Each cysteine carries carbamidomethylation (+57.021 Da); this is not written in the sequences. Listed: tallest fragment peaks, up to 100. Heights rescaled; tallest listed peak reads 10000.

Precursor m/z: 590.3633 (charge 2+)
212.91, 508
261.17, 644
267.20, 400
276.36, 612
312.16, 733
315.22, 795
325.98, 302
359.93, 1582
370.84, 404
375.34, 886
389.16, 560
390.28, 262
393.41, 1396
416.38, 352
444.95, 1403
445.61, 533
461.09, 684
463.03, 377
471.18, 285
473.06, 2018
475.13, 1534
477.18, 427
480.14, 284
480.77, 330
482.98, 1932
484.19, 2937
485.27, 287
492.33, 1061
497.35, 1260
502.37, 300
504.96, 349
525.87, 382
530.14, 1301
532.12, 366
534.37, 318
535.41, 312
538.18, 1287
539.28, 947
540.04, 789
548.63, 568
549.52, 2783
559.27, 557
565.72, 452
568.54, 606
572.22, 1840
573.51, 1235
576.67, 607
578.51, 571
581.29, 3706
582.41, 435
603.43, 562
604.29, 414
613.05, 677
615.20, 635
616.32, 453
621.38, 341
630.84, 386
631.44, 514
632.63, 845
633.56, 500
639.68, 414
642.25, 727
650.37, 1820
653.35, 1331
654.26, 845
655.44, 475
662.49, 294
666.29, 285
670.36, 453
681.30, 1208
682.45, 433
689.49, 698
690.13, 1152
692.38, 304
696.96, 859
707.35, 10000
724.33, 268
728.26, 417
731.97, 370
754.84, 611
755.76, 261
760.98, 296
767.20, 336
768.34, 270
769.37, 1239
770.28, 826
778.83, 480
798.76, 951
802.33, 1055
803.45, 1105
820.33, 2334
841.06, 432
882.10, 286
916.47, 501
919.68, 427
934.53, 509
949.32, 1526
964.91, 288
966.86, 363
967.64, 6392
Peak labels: 375.34 (y3-H2O) | 393.41 (y3) | 473.06 (b4) | 484.19 (y9^2+) | 492.33 (y4) | 530.14 (b5) | 549.52 (y5) | 581.29 (parent-H2O^2+) | 631.44 (b6) | 650.37 (y6) | 670.36 (b7-H2O) | 707.35 (y7) | 769.37 (b8-H2O) | 803.45 (y8-NH3) | 820.33 (y8) | 916.47 (b9-H2O) | 934.53 (b9) | 967.64 (y9)
Peptide: LVFLGTGVFAR (99%)
Modified residues: none | Molecular formula: C57H90N14O13 | Backbone bonds with an ion: 8 of 10 | Neutral mass: 1178.712 Da

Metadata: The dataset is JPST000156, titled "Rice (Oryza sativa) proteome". The sample originates from Oryza sativa. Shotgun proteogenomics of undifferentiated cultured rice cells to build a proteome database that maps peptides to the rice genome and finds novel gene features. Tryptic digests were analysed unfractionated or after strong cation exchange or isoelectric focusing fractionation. Conditions of this sample: material: undifferentiated cultured cells; extract: tryptic digest; fraction: SCX fraction 5. The protein sample was treated with trypsin for digestion. The mass spectrometer used for acquisition was LTQ Orbitrap. Fragments were measured at unit resolution, so match them within 0.5 m/z.